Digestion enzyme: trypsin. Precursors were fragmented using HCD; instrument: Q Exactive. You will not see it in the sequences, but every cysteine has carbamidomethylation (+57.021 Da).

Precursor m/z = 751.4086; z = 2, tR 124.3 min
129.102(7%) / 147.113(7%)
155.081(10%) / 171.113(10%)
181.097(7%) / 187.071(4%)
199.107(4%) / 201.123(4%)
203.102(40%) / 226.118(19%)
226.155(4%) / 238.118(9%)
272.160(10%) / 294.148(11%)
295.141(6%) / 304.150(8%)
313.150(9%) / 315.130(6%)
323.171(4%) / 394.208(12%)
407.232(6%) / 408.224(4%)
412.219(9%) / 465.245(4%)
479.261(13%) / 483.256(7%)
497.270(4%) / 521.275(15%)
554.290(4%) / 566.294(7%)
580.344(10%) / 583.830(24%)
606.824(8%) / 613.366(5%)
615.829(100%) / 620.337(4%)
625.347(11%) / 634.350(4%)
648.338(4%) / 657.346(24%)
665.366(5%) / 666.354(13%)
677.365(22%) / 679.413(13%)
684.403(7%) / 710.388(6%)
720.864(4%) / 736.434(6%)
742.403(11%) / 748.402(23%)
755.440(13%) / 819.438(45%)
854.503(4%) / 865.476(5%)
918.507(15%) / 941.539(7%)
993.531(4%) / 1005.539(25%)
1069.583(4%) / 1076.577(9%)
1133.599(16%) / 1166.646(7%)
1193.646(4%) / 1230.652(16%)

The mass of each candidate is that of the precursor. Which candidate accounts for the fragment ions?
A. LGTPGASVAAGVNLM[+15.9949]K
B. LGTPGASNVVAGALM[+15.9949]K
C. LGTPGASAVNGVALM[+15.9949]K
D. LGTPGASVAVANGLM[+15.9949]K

A - LGTPGASVAAGVNLM[+15.9949]K.

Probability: 99%
Ions assigned: 147.113 (y1+); 294.148 (y2+); 407.232 (y3+); 521.275 (y4+); 620.337 (y5+); 677.365 (y6+); 748.402 (y7+); 819.438 (y8+); 918.507 (y9+); 1005.539 (y10+); 1076.577 (y11+); 1133.599 (y12+); 1230.652 (y13+); 615.829 (y13++); 666.354 (y14++); 171.113 (b2+); 272.160 (b3+); 497.270 (b6+); 129.102 (y1-H2O+); 613.366 (y6-CH4SO+); 684.403 (y7-CH4SO+); 755.440 (y8-CH4SO+); 941.539 (y10-CH4SO+); 1166.646 (y13-CH4SO+); 583.830 (y13-CH4SO++); 606.824 (y13-H2O++); 634.350 (y14-CH4SO++); 657.346 (y14-H2O++); 408.224 (b5-H2O+); 479.261 (b6-H2O+); 566.294 (b7-H2O+); 665.366 (b8-H2O+); 742.403 (p-H2O++); 155.081 (PG internal); 181.097 (TP-H2O internal); 199.107 (TP internal); 226.118 (PGA internal); 313.150 (GTPG internal); 412.219 (PGASV internal); 483.256 (PGASVA internal)